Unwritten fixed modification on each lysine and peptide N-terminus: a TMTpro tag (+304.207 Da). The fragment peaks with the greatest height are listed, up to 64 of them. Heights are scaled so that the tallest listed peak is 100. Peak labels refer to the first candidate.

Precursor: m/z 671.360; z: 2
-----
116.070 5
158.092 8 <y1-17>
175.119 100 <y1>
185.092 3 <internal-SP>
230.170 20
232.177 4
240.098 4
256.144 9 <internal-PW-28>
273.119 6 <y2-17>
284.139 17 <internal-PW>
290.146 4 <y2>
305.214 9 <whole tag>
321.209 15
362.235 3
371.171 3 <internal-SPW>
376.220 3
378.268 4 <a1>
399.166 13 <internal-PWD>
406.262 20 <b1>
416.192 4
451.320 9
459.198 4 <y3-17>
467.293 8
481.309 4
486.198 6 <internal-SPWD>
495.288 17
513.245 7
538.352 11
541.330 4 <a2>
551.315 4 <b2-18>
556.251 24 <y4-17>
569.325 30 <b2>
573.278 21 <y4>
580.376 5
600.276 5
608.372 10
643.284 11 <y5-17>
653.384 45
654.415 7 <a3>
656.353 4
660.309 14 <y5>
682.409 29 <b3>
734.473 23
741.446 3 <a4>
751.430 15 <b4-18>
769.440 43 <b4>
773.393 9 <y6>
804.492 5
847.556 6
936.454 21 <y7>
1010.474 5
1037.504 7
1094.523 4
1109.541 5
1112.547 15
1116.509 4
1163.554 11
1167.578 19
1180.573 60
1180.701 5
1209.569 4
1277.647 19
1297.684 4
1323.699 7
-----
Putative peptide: TYISPWDR (0.99)
Modified residues: only the fixed ones; Formula: C56[13C]7H93N13[15N]2O17; Intensity explained: 53%; Bonds covered: 6 of 7; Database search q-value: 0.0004; Protein match: Myozenin-1 (Myoz1, Q9JK37); Protein positions: 180-187; Taxon: Mus musculus; Stretches of unproven order: P5-W6

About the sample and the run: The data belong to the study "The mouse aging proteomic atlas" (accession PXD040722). The biological source of the sample is Mus musculus. Conditions of this sample: strain: C57BL/6J; genotype: wild type; mixed in run: ages 6, 15, 24 and 30 months. The protease here was trypsin. The mass spectrometer was Orbitrap Fusion Lumos.